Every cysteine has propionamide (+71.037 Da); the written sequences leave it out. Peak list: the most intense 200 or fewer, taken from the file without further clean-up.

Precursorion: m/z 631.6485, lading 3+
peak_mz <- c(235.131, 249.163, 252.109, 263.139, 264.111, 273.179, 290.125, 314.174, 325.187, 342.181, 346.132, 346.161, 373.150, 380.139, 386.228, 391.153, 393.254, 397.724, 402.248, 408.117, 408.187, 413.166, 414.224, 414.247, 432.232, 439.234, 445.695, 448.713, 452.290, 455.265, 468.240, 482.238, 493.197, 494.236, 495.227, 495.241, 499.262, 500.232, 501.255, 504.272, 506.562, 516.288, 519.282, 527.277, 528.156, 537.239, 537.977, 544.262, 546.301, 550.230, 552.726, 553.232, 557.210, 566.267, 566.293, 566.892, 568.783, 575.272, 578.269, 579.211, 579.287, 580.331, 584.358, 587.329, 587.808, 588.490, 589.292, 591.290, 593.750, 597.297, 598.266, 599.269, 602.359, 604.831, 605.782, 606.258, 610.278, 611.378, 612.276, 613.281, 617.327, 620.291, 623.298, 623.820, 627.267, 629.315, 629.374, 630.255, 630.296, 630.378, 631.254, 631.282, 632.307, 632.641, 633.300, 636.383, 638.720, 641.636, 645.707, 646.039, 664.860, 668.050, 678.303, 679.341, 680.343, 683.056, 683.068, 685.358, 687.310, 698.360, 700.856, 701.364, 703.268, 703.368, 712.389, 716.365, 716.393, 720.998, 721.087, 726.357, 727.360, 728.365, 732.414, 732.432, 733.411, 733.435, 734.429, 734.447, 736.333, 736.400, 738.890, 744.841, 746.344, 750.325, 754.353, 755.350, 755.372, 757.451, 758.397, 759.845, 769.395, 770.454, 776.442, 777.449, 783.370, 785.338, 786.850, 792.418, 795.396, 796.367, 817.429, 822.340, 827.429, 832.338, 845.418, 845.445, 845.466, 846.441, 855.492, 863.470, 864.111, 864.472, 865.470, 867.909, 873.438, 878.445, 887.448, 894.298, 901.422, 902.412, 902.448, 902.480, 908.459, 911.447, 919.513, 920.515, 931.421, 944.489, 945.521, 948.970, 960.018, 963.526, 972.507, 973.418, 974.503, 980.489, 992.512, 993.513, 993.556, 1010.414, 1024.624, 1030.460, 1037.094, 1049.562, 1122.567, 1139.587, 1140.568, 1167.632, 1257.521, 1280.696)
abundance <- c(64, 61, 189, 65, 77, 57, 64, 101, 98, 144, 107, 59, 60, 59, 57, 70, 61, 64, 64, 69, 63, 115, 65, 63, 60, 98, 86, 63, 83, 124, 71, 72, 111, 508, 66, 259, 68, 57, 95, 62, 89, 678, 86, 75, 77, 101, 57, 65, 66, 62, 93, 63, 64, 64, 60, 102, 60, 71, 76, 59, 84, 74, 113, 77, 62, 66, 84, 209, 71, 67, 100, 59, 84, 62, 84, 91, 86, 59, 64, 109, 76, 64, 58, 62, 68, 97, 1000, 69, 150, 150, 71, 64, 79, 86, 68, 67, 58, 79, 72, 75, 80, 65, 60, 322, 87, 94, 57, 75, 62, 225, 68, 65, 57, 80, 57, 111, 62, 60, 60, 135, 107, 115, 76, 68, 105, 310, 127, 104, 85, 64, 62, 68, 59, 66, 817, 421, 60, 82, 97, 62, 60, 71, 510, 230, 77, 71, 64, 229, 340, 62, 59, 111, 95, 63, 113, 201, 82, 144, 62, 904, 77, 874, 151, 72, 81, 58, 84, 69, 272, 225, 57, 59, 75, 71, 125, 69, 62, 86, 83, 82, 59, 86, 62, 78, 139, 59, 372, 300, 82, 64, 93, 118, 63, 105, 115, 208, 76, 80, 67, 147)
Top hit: HNLEPYFESFINNLR - 0.99
Chemical formula: C87H125N23O25 | Calculated monoisotopic mass: 1891.9217 Da | Precursor error: +1.0 ppm | Matched intensity: 39% | Cleavages seen: 11 of 14 | Source protein: Keratin, type II cytoskeletal 1 (KRT1, P04264) | Residues whose order the peaks leave open: L3-E4, N13-R15
Marked peaks: [(629.37, "y5"), (863.47, "y7"), (864.47, "y7 13C"), (754.35, "b6"), (516.29, "y4"), (776.44, "y6"), (494.24, "b4"), (755.35, "b6 13C"), (992.51, "y8"), (993.51, "y8 13C"), (901.42, "b7"), (495.24, "b4 13C"), (777.45, "y6 13C"), (591.29, "b5"), (1139.59, "y9"), (252.11, "b2"), (865.47, "y7 13C2"), (630.38, "y5 13C"), (974.50, "y8-H2O"), (726.36, "a6"), (455.27, "internal INNL"), (1030.46, "b8"), (1122.57, "y9-NH3"), (727.36, "a6 13C"), (537.24, "internal EPYF"), (845.47, "y7-H2O"), (499.26, "y4-NH3"), (402.25, "y3"), (746.34, "b12^2"), (878.45, "y14^2")]

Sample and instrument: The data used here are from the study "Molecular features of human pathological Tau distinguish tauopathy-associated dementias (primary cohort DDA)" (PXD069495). The biological material was derived from Homo sapiens. The sample was digested using trypsin. Recorded on timsTOF Pro.